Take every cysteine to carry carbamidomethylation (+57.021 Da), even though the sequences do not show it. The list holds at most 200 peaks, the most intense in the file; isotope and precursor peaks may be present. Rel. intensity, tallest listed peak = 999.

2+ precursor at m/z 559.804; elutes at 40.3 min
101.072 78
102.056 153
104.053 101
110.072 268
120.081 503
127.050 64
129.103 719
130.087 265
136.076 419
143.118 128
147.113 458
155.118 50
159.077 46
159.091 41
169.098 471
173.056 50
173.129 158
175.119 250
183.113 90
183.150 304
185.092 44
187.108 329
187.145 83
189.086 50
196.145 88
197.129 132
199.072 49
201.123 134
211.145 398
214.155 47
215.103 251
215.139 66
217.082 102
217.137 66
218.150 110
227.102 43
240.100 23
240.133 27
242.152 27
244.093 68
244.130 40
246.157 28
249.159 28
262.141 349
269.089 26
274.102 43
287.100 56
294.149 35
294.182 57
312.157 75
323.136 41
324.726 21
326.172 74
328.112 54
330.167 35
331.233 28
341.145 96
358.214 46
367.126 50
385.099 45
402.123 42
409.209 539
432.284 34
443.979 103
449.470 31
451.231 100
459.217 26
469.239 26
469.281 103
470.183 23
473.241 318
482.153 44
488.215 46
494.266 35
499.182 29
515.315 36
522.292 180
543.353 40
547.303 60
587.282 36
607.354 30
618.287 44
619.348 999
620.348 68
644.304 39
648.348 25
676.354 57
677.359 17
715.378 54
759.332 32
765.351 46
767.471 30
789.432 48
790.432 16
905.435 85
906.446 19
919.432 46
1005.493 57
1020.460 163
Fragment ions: y1 +K = 147.11; y2 +A = 218.15; y3 +L = 331.23; y4 +T = 432.28; y5 +D = 547.30; y6 +E = 676.35; y7 +L = 789.43; y9 +SE = 1005.49; b2 +LS = 201.12; b3 +E = 330.17; y1-H2O = 129.10; y1-NH3 = 130.09; y8-NH3 2+ = 451.23; b2-H2O = 183.11; b3-H2O = 312.16; a2 = 173.13; imm E = 102.06; y6 iso1 = 677.36; y7 iso1 = 790.43
Best candidate: LSELEDTLAK
Certainty: 0.90
Other contenders: none in contention
Matched intensity: 22%; Backbone bonds with an ion: 9 of 9; Protein: Uncharacterized protein (HMPREF9195_00084, A0AA87TFZ4); Protein positions: 250-259; Precursor neutral mass: 1117.593 Da
Probably co-isolated: VDGNDPLFDK (2+), giving b2 = 215.10; y2 = 262.14; y3 = 409.21; y4 = 522.29; y5 = 619.35; y8 = 905.44; y9 = 1020.46

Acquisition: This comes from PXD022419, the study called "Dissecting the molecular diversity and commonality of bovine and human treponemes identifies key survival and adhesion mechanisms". The sample: material: cell pellet. Protease for the digest: trypsin. The mass spectrometer used for acquisition was Q Exactive.